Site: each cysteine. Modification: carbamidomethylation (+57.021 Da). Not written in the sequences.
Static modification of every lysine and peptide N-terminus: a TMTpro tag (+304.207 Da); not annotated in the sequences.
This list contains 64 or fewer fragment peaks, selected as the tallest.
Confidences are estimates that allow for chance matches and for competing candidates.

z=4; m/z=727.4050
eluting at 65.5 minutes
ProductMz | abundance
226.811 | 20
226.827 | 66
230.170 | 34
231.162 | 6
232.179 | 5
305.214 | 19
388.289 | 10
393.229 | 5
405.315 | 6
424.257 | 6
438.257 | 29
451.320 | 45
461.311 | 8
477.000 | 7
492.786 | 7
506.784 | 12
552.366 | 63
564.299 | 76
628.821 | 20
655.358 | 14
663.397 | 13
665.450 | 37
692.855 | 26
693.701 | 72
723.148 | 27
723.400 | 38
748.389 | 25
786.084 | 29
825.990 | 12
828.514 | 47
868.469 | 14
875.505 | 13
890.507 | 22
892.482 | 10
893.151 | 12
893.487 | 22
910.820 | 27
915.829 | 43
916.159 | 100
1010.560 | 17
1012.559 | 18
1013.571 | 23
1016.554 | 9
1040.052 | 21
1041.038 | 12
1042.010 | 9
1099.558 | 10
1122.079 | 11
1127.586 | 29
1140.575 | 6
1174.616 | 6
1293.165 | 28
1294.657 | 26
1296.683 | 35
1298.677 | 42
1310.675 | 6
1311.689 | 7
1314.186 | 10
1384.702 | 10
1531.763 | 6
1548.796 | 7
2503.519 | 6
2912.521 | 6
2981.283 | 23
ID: RVWEHDEQFKDYLTK
Confidence: 0.99
Not ruled out: none close
Modifications: only the fixed ones
Formula: C115[13C]21H207N27[15N]6O36
Calculated mass: 2905.5908 Da
Matched intensity: 49%
Bond coverage: 12 of 14
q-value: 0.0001
Source protein: AMP nucleosidase (amn, Q6MNL5)
Organism: Bdellovibrio bacteriovorus
Residues whose order the peaks leave open: V2-E4
Assigned peaks:
* 231.16 = b1++
* 305.21 = tag ion
* 438.26 = b4++
* 451.32 = y1
* 461.31 = b1
* 506.78 = b5++
* 552.37 = y2
* 564.30 = b6++
* 628.82 = b7++
* 655.36 = b10+++
* 665.45 = y3
* 692.86 = b8++
* 693.70 = b11+++
* 723.15 = p-NH3++++
* 723.40 = p-NH3++++ isotope
* 825.99 = y8++
* 828.51 = y4
* 875.51 = b4
* 890.51 = y9++
* 1012.56 = b5
* 1013.57 = b5 isotope
* 1016.55 = y11++
* 1040.05 = b11++
* 1127.59 = b6
* 1384.70 = b8
* 1531.76 = b9

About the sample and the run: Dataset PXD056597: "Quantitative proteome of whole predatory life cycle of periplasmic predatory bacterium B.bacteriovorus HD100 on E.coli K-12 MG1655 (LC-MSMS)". Species: Bdellovibrio bacteriovorus HD100. Sample details: strain: HD100 and K-12 MG1655; material: cell pellet; genotype: wild type; medium: Ca/HEPES buffer. Protease used: trypsin. The measurements were made on Orbitrap Fusion Lumos.